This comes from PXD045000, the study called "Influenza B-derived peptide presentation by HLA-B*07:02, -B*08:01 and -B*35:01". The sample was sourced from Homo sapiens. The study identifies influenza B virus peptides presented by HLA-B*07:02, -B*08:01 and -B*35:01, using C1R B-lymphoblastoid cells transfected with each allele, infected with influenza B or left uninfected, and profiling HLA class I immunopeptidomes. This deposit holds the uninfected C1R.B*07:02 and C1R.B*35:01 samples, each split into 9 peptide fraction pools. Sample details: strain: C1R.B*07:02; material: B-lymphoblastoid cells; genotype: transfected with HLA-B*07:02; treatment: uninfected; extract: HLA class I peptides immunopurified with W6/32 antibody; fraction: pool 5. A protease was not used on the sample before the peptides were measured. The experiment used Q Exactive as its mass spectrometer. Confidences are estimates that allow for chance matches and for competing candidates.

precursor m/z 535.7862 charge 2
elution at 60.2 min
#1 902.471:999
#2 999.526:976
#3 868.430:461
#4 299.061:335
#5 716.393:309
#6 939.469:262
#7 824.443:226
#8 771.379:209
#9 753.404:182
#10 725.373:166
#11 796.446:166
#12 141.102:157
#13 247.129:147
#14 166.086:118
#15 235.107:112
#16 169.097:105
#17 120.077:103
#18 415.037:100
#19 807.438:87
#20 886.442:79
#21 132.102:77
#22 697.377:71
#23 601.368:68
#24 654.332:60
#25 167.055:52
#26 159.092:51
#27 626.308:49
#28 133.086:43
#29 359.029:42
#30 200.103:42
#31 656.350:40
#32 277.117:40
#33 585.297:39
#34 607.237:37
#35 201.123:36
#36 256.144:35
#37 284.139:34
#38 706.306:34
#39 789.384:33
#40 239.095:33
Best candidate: APWDRVVDL
Conf.: 0.99
Mods: none; Chemical formula: C49H75N13O14; Theoretical neutral mass: 1069.5556 Da; Error: +2.1 ppm; Intensity explained: 67%; Backbone bonds with an ion: 8 of 8; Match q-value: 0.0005; Protein: Alkyldihydroxyacetonephosphate synthase, peroxisomal (AGPS, O00116); Organism: Homo sapiens; Precursor neutral mass: 1069.558 Da; Order not fixed by the main ion series: none
What each peak is:
132.102 y1
141.102 a2
159.092 immonium W
169.097 b2
247.129 y2
256.144 internal-PW-CO
284.139 internal-PW
601.368 y5
626.308 b5
654.332 internal-PWDRV
697.377 a6
716.393 y6
725.373 b6
753.404 internal-PWDRVV
796.446 a7
824.443 b7
902.471 y7
939.469 b8
999.526 y8